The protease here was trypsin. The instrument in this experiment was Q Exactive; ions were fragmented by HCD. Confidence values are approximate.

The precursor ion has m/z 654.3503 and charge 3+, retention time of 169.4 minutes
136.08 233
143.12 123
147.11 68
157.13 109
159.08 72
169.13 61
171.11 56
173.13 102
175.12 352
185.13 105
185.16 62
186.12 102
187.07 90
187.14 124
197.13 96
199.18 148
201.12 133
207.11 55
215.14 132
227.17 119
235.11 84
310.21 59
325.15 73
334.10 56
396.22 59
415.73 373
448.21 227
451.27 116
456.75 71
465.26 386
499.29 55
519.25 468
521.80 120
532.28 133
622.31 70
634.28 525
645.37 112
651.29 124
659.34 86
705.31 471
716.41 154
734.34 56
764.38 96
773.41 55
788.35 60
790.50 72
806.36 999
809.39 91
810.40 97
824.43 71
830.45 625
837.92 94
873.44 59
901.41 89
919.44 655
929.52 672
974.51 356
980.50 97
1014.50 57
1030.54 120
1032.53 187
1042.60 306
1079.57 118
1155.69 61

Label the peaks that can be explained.
int(LA-CO) at 157.13; int(GT) at 159.08; int(PV-CO) at 169.13; a2 at 171.11; y1 at 175.12; int(LA) at 185.13; int(AD) at 187.07; int(LT-CO) at 187.14; int(PV) at 197.13; int(LL-CO) at 199.18; int(LT) at 215.14; int(LL) at 227.17; int(PVL) at 310.21; b8^2 at 415.73; y4 at 448.21; b9-NH3^2 at 456.75; b9^2 at 465.26; y5 at 519.25; b10^2 at 521.80; b5 at 532.28; y6 at 634.28; b6 at 645.37; y7 at 705.31; b7 at 716.41; y8-H2O at 788.35; y8 at 806.36; b8 at 830.45; y9 at 919.44; b9 at 929.52; y10 at 1032.53; b10 at 1042.60; b11 at 1155.69

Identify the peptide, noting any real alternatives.
PTHPVLANVLLTADAGTDR
Confidence: 99%